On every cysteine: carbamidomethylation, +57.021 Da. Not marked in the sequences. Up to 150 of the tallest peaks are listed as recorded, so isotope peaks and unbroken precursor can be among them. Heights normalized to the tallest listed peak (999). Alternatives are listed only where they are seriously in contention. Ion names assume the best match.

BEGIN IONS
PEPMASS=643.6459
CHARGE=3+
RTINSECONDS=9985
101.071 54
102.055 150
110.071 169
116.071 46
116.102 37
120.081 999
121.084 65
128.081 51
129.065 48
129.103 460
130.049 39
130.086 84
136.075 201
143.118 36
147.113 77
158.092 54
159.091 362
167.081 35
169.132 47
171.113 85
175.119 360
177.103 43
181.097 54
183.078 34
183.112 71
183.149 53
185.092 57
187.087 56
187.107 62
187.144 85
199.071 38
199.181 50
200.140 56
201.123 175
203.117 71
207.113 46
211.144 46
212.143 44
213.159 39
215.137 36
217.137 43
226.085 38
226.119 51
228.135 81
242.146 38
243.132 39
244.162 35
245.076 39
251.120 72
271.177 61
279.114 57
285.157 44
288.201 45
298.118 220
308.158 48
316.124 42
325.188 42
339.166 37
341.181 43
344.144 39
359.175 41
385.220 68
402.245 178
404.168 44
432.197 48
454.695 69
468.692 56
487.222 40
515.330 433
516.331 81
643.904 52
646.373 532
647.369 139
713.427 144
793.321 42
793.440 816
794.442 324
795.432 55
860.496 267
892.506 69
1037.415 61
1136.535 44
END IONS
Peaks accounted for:
| m/z | ion |
|---|---|
| 102.055 | imm. E |
| 120.081 | imm. F |
| 121.084 | imm. F M+1 |
| 158.092 | y1-NH3 |
| 171.113 | a2 |
| 175.119 | y1 |
| 181.097 | b2-H2O |
| 200.140 | int IN-CO |
| 228.135 | int IN |
| 245.076 | int DE |
| 251.120 | int FM-CO |
| 271.177 | y2-NH3 |
| 279.114 | int FM |
| 288.201 | y2 |
| 341.181 | int PDK |
| 344.144 | int DEV |
| 359.175 | int MIN |
| 385.220 | y3-NH3 |
| 402.245 | y3 |
| 454.695 | b8++ |
| 515.330 | y4 |
| 516.331 | y4 M+1 |
| 646.373 | y5 |
| 793.440 | y6 |
| 794.442 | y6 M+1 |
| 892.506 | y7 |
| 1037.415 | b9 |
Candidate peptides:
1. TPDKM[+15.9949]GFDEVFMINLR (99%)
PTMs: oxidation on M5
Elemental formula: C85H133N21O26S2
Mass error: -0.7 ppm
Share of listed intensity explained: 53%
Source protein: Procollagen galactosyltransferase 1 (COLGALT1, Q8NBJ5)
Protein's organism: Homo sapiens
Measured neutral mass: 1927.916 Da

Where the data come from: Source species: Homo sapiens. The sample: strain: HUVEC (primary human umbilical vein endothelial cells); material: endothelial cells; treatment: interleukin 1-beta; extract: nuclear protein fraction; method: label-free DDA, Q Exactive. Digestion of the proteins employed trypsin. Dissociation method: HCD.